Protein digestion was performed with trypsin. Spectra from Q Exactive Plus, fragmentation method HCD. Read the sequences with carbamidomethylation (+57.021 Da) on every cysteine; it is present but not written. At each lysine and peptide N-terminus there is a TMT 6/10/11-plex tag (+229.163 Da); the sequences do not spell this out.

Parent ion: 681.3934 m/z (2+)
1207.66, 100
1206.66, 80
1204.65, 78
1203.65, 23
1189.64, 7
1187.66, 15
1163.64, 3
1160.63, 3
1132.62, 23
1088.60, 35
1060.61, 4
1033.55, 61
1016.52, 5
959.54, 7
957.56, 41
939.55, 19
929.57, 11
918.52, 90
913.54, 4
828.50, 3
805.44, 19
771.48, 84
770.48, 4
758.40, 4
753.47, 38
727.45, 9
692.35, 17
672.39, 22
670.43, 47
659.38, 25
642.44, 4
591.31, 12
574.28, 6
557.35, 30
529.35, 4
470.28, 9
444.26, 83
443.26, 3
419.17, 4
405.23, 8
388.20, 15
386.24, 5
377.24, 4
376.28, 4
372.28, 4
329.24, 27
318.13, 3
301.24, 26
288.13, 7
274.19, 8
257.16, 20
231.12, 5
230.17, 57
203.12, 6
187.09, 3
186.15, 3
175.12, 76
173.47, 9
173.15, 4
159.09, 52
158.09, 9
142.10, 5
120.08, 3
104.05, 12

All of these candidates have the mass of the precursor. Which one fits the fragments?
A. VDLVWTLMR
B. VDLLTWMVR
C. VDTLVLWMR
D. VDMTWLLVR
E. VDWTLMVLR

B fits best.

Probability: 0.99
Ion assignments: 104.05: M immonium | 158.09: y1-NH3 | 159.09: W immonium | 175.12: y1 | 203.12: internal-MV-CO | 230.17: whole tag | 231.12: internal-MV | 257.16: y2-NH3 | 274.19: y2 | 288.13: internal-TW | 301.24: a1 | 318.13: internal-WM | 329.24: b1 | 388.20: y3-NH3 | 405.23: y3 | 419.17: internal-TWM | 444.26: b2 | 529.35: a3 | 557.35: b3 | 574.28: y4-NH3 | 591.31: y4 | 642.44: a4 | 670.43: b4 | 672.39: precursor-H2O 2+ | 692.35: y5 | 753.47: b5-H2O | 771.48: b5 | 805.44: y6 | 918.52: y7 | 929.57: a6 | 939.55: b6-H2O | 957.56: b6 | 1016.52: y8-NH3 | 1033.55: y8 | 1060.61: a7 | 1088.60: b7 | 1187.66: b8